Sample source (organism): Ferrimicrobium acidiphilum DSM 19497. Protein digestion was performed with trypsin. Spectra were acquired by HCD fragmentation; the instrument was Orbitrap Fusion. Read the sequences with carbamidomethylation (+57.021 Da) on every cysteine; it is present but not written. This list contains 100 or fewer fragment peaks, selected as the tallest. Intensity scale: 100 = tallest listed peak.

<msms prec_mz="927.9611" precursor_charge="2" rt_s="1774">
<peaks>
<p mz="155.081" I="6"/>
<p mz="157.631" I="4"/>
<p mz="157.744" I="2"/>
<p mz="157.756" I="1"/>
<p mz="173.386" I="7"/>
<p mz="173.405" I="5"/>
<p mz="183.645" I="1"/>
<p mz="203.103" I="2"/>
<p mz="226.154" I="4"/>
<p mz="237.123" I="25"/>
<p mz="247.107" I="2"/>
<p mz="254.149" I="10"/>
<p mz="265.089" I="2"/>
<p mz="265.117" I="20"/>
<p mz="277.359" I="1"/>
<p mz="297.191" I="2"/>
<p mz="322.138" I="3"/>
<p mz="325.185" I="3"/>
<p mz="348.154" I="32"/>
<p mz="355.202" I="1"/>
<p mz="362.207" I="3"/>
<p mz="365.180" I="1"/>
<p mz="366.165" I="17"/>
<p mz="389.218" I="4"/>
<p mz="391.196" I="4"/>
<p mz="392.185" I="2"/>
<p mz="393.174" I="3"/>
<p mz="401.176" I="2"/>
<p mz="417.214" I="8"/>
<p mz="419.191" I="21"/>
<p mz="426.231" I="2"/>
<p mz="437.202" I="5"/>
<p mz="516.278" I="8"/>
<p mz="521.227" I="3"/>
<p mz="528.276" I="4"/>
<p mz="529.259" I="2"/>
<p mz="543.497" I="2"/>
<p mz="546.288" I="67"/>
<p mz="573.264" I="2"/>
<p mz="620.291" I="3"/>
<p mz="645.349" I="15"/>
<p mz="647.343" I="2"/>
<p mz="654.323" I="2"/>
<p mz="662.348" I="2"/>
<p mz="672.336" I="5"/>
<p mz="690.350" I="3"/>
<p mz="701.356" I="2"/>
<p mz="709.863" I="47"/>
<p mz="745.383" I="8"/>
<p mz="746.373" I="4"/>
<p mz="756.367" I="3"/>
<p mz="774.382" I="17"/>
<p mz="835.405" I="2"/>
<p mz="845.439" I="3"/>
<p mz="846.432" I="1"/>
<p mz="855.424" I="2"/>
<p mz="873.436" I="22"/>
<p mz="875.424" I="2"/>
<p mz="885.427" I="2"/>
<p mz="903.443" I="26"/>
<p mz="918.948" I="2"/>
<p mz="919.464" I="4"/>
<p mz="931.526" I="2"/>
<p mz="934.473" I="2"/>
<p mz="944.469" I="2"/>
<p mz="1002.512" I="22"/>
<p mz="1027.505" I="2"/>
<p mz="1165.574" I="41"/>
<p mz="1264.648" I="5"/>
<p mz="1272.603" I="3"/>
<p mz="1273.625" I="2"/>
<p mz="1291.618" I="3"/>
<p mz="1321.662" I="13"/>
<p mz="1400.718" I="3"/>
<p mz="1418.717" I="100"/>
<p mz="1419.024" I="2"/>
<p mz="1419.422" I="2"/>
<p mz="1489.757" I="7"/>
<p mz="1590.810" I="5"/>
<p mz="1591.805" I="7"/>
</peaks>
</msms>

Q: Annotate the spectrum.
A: 362.207 (y(3) +SQK); 546.288 (y(5) +PS); 645.349 (y(6) +V); 903.443 (y(8) +EE); 1002.512 (y(9) +V); 1165.574 (y(10) +Y); 1264.648 (y(11) +V); 1321.662 (y(12) +G); 1418.717 (y(13) +P); 709.863 (y(13)^2); 1489.757 (y(14) +A); 745.383 (y(14)^2); 1590.810 (y(15) +T); 265.117 (b(2) +TY); 366.165 (b(3) +T); 437.202 (b(4) +A); 690.350 (b(7) +PGV); 528.276 (y(5)-18); 529.259 (y(5)-17); 885.427 (y(8)-18); 1400.718 (y(13)-18); 701.356 (y(13)-17^2); 247.107 (b(2)-18); 348.154 (b(3)-18); 419.191 (b(4)-18); 573.264 (b(6)-18); 672.336 (b(7)-18); 835.405 (b(8)-18); 934.473 (b(9)-18); 1291.618 (b(12)-18); 237.123 (a(2)); 662.348 (a(7)); 918.948 (p-18^2); 155.081 (PG internal); 254.149 (PGV internal); 325.185 (APGV internal); 392.185 (YVE internal); 417.214 (PGVY internal); 516.278 (PGVYV internal); 521.227 (YVEE internal); 1591.805 (y(15) isotope)

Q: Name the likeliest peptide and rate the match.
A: TYTAPGVYVEEVPSSQK - confident

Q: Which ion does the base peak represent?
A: Identity of m/z 1418.717: y(13) - the last 13 residues (PGVYVEEVPSSQK), charge 1+.

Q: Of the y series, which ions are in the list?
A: y3, y5, y6, y8, y9, y10, y11, y12, y13, y14 and y15.

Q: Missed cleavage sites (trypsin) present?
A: None.